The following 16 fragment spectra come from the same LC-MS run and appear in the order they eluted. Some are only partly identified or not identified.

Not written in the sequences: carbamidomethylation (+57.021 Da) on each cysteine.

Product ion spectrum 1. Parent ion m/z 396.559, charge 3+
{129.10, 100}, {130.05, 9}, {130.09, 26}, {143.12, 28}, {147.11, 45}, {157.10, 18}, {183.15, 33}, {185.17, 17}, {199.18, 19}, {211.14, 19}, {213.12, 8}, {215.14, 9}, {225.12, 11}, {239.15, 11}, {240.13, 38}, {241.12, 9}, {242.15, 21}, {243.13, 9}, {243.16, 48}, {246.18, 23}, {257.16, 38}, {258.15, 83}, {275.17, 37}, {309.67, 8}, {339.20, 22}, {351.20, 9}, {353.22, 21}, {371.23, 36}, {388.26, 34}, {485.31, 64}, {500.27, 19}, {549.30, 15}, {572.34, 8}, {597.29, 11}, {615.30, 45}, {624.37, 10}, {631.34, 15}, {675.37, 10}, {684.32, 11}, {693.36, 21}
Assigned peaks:
mz,ion
147.11,y1 +K
246.18,y2 +V
631.34,y6
129.10,y1-H2O
130.09,y1-NH3
185.17,a2
Call: VLDTKGNVDVK
Probability correct: 75%
Next best: EKKGIEDLQK (confidence 10%)
Further peaks fit a co-eluting peptide: KELEDSPIQK (3+), giving b2 258.15, y2 275.17, b3 371.23, y3 388.26, y4 485.31, b4 500.27, y5 572.34, b5 615.30

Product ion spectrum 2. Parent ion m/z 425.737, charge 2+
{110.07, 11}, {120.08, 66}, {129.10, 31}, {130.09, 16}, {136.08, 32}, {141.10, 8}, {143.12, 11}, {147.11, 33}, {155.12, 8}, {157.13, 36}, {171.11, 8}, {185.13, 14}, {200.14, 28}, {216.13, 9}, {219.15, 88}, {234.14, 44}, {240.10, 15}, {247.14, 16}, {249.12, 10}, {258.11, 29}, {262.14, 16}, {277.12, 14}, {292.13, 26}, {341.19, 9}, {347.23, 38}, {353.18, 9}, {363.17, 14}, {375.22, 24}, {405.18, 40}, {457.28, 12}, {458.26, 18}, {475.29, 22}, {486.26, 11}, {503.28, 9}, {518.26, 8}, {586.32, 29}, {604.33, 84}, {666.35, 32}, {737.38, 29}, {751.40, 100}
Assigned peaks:
mz,ion
147.11,y1 +K
234.14,y2 +S
347.23,y3 +L
475.29,y4 +Q
604.33,y5 +E
751.40,y6 +F
247.14,b2 +VF
129.10,y1-H2O
130.09,y1-NH3
216.13,y2-H2O
457.28,y4-H2O
458.26,y4-NH3
586.32,y5-H2O
219.15,a2
240.10,internal EQ-H2O
249.12,internal FE-CO
258.11,internal EQ
277.12,internal FE
405.18,internal FEQ
518.26,internal FEQL
120.08,immonium F
Call: VFEQLSK
Probability correct: 98%
Next best: none

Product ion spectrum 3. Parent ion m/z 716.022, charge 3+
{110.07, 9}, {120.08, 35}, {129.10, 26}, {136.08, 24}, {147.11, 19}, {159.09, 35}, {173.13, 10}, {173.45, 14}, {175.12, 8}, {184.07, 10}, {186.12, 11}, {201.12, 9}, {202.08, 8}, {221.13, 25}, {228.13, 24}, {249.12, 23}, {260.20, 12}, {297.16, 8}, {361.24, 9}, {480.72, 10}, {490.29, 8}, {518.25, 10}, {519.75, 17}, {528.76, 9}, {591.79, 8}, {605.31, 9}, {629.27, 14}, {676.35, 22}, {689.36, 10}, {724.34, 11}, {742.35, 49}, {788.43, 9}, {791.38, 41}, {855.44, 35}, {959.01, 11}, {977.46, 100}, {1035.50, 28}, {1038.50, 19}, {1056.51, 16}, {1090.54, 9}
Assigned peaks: no ion series assigned
Call: no peptide assigned

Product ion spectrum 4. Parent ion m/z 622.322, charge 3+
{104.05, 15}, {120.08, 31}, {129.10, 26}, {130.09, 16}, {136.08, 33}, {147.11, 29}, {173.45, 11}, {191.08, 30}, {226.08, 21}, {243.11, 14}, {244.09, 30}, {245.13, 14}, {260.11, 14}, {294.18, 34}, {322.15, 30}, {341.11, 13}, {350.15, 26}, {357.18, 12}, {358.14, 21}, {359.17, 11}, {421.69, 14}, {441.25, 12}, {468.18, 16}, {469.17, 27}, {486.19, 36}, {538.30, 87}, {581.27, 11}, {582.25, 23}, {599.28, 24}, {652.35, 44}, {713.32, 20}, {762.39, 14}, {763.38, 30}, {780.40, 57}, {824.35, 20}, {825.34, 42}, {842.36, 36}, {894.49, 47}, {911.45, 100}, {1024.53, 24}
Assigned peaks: no ion series assigned
Call: no confident match
Seems to contain ions of: QNDQLNELMQNPFFK (3+), giving y1 147.11, b2 243.11, y2 294.18, b3 358.14, y3 441.25, b4 486.19, y4 538.30, b5 599.28, y5 652.35, b6 713.32, y6 780.40, b7 842.36, y7 911.45, y8 1024.53

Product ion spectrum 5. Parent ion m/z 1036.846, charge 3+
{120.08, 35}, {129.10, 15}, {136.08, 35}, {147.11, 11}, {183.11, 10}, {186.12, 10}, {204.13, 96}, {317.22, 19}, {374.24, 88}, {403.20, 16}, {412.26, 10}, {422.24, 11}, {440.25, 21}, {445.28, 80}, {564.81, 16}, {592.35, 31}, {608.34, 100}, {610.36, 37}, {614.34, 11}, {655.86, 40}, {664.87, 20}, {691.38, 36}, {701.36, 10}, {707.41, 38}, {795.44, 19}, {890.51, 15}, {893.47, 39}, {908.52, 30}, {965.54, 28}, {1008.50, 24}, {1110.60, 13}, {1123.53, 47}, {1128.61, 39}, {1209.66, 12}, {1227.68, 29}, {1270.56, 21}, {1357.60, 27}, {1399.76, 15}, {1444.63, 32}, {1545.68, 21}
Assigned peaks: no ion series assigned
Call: no peptide assigned

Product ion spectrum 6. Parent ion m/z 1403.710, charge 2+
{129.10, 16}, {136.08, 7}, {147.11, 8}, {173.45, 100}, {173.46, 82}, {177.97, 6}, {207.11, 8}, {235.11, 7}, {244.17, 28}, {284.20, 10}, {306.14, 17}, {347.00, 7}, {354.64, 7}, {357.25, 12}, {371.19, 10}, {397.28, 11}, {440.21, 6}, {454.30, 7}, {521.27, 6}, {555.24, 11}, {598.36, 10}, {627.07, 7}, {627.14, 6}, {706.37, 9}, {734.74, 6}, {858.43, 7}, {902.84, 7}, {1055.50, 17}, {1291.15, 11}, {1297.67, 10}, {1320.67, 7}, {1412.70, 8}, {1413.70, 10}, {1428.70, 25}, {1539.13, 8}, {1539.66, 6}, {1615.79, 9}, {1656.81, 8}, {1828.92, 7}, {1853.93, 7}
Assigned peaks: no ion series assigned
Call: no peptide assigned

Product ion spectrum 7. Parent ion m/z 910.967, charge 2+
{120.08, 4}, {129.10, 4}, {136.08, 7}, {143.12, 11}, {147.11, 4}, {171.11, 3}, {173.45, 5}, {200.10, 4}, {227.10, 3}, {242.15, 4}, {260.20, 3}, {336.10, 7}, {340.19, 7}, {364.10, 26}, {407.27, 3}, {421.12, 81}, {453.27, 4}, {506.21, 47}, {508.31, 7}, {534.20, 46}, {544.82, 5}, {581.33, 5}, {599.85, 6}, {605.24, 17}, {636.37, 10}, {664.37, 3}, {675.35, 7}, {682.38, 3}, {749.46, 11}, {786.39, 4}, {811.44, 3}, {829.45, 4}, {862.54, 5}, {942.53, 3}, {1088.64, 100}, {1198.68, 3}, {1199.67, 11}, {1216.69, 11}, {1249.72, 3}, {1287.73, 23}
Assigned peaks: no ion series assigned
Call: no reliable match

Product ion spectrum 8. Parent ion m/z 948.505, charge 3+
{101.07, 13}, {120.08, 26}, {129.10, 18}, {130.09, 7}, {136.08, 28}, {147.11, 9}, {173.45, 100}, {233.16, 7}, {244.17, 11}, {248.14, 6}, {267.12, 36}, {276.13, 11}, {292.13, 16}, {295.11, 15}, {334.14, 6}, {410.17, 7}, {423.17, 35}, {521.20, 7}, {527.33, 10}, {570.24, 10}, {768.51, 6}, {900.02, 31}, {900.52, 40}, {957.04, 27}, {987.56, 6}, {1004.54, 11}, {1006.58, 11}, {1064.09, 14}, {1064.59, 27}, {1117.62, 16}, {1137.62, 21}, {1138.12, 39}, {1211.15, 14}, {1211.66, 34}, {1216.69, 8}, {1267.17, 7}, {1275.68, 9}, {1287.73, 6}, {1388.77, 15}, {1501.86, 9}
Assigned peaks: no ion series assigned
Call: no reliable match

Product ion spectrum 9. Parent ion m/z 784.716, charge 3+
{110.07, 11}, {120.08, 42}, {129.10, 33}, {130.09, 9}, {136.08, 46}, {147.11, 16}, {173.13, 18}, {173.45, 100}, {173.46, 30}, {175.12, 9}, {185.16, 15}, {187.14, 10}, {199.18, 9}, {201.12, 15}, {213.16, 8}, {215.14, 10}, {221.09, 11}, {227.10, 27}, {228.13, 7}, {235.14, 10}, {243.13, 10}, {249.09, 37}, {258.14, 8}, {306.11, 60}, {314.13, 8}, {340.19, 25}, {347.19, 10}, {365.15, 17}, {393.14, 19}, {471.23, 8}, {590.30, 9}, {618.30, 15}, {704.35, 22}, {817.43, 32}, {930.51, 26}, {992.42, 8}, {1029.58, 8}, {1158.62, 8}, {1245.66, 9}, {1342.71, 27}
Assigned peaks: no ion series assigned
Call: unidentified

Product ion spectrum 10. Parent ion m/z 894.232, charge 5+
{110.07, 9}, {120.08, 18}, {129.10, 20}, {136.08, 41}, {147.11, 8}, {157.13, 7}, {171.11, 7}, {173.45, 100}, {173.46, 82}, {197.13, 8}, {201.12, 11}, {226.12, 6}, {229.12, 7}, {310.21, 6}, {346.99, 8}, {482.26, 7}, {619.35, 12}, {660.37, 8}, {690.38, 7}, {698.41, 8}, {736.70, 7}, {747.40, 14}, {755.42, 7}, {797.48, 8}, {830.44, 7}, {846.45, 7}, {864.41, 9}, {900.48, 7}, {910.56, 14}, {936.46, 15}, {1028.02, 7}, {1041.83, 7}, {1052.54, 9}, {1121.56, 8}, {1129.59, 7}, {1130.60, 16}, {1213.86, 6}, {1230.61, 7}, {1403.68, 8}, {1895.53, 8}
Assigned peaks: no ion series assigned
Call: unknown

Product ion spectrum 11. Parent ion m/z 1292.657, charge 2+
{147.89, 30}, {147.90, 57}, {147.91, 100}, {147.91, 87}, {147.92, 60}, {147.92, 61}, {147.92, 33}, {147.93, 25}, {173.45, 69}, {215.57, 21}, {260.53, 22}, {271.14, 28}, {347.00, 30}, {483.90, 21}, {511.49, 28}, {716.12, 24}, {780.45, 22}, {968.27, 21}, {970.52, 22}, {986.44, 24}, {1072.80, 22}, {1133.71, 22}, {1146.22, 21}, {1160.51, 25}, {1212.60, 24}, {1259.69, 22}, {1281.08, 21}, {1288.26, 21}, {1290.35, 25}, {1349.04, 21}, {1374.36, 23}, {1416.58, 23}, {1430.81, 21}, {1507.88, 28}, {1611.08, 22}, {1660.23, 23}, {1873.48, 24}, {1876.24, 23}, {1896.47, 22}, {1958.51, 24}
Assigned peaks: no ion series assigned
Call: unassigned

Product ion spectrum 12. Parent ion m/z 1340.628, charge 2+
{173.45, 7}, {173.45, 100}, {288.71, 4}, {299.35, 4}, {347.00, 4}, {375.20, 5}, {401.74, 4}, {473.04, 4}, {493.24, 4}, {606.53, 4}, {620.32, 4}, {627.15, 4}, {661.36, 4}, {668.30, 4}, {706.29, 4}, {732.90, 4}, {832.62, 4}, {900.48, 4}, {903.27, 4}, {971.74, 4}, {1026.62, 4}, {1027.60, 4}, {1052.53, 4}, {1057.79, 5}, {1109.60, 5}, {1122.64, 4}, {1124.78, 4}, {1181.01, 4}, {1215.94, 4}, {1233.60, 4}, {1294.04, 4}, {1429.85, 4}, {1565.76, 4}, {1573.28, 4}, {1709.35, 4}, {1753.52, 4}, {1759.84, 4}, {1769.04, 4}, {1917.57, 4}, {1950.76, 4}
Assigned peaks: no ion series assigned
Call: unassigned

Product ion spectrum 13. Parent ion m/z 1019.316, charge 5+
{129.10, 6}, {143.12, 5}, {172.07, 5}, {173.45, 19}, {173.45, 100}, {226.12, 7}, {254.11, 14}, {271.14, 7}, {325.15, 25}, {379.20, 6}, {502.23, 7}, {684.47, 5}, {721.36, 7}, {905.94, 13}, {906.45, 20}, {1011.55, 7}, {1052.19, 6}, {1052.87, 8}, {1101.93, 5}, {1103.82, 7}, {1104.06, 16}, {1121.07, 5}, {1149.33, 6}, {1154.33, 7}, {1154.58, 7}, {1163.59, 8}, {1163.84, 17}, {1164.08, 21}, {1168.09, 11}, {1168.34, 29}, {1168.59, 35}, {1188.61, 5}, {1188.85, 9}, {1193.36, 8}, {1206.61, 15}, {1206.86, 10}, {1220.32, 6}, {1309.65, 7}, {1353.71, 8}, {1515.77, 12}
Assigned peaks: no ion series assigned
Call: none found

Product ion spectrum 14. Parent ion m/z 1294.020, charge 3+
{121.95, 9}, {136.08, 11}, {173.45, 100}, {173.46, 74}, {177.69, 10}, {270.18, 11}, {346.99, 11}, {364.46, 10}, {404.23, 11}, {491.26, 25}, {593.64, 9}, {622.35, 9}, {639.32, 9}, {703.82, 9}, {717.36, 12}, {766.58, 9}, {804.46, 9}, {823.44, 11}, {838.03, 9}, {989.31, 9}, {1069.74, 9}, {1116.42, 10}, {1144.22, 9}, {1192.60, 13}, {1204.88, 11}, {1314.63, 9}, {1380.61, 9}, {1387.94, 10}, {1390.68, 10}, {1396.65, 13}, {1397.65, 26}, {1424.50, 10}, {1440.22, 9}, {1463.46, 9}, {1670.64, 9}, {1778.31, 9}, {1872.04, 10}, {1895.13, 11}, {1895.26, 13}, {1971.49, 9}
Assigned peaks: no ion series assigned
Call: unassigned

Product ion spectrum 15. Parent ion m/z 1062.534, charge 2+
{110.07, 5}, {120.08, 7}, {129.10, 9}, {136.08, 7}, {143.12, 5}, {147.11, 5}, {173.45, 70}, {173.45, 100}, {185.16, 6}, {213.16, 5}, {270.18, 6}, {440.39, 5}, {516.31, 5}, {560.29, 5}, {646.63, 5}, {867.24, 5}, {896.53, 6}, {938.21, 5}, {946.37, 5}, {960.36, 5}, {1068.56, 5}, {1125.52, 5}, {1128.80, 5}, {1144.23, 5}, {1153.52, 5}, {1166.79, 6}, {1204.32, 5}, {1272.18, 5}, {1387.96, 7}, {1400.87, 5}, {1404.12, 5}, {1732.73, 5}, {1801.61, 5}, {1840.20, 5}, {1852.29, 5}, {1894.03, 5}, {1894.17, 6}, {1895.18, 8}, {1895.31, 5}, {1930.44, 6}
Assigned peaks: no ion series assigned
Call: unknown

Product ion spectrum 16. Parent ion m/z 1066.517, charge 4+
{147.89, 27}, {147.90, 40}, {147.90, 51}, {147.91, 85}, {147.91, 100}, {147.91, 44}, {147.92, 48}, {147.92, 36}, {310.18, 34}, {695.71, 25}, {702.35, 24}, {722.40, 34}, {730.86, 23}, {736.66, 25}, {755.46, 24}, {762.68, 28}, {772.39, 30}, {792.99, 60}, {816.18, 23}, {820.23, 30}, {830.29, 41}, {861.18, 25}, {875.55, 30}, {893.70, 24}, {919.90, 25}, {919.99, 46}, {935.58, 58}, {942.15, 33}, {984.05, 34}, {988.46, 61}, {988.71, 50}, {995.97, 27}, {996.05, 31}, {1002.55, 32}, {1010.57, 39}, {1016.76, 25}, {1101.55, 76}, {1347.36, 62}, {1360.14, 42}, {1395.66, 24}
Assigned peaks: no ion series assigned
Call: unknown

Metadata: The study's record names Sulfurospirillum multivorans and Sulfurospirillum cavolei NBRC 109482. Recorded for this sample: material: cells; extract: crude extract, short SDS gel cleanup. The protease used was trypsin. Spectra were recorded on Orbitrap Fusion using HCD fragmentation.